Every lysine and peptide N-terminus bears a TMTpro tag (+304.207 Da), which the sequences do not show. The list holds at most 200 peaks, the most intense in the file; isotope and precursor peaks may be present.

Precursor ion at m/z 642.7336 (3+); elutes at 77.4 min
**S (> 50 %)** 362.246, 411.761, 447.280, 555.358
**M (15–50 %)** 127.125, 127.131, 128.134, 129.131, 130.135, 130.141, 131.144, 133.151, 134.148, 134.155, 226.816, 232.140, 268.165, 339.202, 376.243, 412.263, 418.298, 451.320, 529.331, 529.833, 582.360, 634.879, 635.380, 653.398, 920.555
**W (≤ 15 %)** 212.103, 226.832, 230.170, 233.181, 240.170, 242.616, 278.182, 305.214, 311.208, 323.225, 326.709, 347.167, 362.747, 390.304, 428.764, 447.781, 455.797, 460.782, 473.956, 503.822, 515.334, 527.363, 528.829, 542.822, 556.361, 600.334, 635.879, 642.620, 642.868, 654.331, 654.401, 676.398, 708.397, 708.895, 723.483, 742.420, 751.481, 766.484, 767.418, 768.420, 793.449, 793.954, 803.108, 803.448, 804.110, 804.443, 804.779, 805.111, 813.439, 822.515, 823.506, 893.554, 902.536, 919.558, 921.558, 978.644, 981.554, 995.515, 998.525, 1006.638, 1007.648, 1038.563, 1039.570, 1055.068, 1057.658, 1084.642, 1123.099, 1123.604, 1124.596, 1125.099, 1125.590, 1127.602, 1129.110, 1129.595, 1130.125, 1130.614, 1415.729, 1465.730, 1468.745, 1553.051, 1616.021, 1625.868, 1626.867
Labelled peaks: 127.125 -> reporter, 127.131 -> reporter, 128.134 -> reporter, 129.131 -> reporter, 130.135 -> reporter, 130.141 -> reporter, 131.144 -> reporter, 133.151 -> reporter, 134.148 -> reporter, 134.155 -> reporter, 268.165 -> internal PVA, 278.182 -> b2++, 305.214 -> cleaved tag, 326.709 -> b3++, 339.202 -> internal PVAA, 376.243 -> b4++, 390.304 -> a1, 411.761 -> b5++, 412.263 -> b5++ 13C, 418.298 -> b1, 447.280 -> b6++, 447.781 -> b6++ 13C, 451.320 -> y1, 460.782 -> y6++, 503.822 -> b7++, 527.363 -> a2, 555.358 -> b2, 556.361 -> b2 13C, 582.360 -> y2, 653.398 -> y3, 654.401 -> y3 13C, 723.483 -> a4, 751.481 -> b4, 766.484 -> y4, 822.515 -> b5, 823.506 -> y5, 893.554 -> b6, 920.555 -> y6, 921.558 -> y6 13C, 978.644 -> a7, 1006.638 -> b7, 1007.648 -> b7 13C
Interpretation: LHPVAALPGLAMK [99%]
Chemical formula: C77[13C]14H154N18[15N]4O20S | Mass error: +0.4 ppm | Matched intensity: 67% | Bond coverage: 12 of 12 | Observed mass: 1925.179 Da

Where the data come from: enzyme=trypsin. Recorded on Orbitrap Fusion Lumos.